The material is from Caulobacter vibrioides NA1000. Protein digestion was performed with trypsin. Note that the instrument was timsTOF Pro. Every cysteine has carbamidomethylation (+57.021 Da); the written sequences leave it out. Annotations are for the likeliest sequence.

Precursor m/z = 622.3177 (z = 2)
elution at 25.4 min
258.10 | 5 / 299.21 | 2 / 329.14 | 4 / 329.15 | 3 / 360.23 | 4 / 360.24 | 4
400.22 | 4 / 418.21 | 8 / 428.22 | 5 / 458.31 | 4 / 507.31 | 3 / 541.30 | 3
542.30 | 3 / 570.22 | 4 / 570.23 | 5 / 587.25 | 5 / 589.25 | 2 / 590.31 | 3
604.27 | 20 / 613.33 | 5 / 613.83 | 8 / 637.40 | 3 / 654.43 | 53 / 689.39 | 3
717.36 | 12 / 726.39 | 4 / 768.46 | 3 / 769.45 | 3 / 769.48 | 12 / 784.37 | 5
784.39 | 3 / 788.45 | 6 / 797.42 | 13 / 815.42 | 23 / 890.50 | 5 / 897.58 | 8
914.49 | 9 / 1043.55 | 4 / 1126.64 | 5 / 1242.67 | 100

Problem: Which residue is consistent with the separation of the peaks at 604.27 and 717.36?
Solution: Difference 113.09, in line with leucine or isoleucine (L/I) (residue mass 113.08).

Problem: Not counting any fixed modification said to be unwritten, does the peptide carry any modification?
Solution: No, none to report.

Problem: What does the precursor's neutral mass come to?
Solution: First m/z − 1.00728, then × 2: 1242.621 Da.

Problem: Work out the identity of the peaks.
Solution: 418.21 -> y4; 604.27 -> y6; 717.36 -> y7; 1043.55 -> y11; 258.10 -> b3; 329.15 -> b4; 428.22 -> b5; 587.25 -> y6-NH3; 400.22 -> a5

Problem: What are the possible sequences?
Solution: AEGAVVLGEGADR - confident